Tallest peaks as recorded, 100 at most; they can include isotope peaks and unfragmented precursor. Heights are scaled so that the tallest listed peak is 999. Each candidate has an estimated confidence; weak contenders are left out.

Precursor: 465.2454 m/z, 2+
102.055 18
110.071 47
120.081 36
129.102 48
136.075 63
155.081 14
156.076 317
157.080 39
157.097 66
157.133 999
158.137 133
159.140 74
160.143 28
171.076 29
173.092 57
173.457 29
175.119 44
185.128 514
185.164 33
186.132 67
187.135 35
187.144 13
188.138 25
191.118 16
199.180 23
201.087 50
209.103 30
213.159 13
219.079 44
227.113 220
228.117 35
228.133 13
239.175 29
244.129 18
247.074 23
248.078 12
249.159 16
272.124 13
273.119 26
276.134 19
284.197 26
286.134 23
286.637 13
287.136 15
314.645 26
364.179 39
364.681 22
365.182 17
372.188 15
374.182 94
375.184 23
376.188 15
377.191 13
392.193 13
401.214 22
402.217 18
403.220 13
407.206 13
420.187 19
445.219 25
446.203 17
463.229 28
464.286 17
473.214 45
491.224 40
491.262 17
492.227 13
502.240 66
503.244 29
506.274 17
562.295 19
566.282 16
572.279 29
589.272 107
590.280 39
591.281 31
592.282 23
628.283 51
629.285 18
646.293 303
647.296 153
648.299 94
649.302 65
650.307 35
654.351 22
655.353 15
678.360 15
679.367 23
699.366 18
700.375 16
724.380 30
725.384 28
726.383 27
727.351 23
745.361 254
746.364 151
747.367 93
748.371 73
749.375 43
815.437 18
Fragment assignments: 110.071: imm. H | 120.081: imm. F | 129.102: internal VG-CO | 156.076: y1 | 157.080: y1 isotope | 157.097: internal VG | 157.133: a2 | 158.137: a2 isotope | 185.128: b2 | 185.164: internal IV-CO | 186.132: b2 isotope | 209.103: y2-H2O | 213.159: internal IV | 227.113: y2 | 228.117: y2 isotope | 244.129: internal VGS | 273.119: internal GSGA | 276.134: internal GAF | 284.197: b3 | 286.134: y6-H2O++ | 286.637: y6-H2O++ isotope | 314.645: y7-H2O++ | 364.179: y8-H2O++ | 364.681: y8-H2O++ isotope | 365.182: y8-H2O++ 2nd isotope | 374.182: y3 | 375.184: y3 isotope | 445.219: y4 | 502.240: y5 | 503.244: y5 isotope | 589.272: y6 | 590.280: y6 isotope | 591.281: y6 2nd isotope | 592.282: y6 3rd isotope | 628.283: y7-H2O | 629.285: y7-H2O isotope | 646.293: y7 | 647.296: y7 isotope | 648.299: y7 2nd isotope | 649.302: y7 3rd isotope | 727.351: y8-H2O | 745.361: y8 | 746.364: y8 isotope | 747.367: y8 2nd isotope | 748.371: y8 3rd isotope
Sequence: AIVGSGAFAH
How sure: secure
PTMs: none; Molecular formula: C42H64N12O12; Calculated mass: 928.4767 Da; Protein's organism: Escherichia coli; Measured neutral mass: 928.476 Da; Residues whose order the peaks leave open: A1-I2

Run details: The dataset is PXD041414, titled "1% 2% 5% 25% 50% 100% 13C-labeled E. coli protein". The sample under study is from Escherichia coli. Experimental condition: material: cells; medium: M9 minimal medium with glucose; extract: TCA-acetone protein extract, FASP tryptic digest; treatment: 13C-glucose labelling; dose: 5% 13C atom abundance. enzyme=trypsin. The peptide ions were fragmented by HCD; the mass spectrometer was Orbitrap Fusion.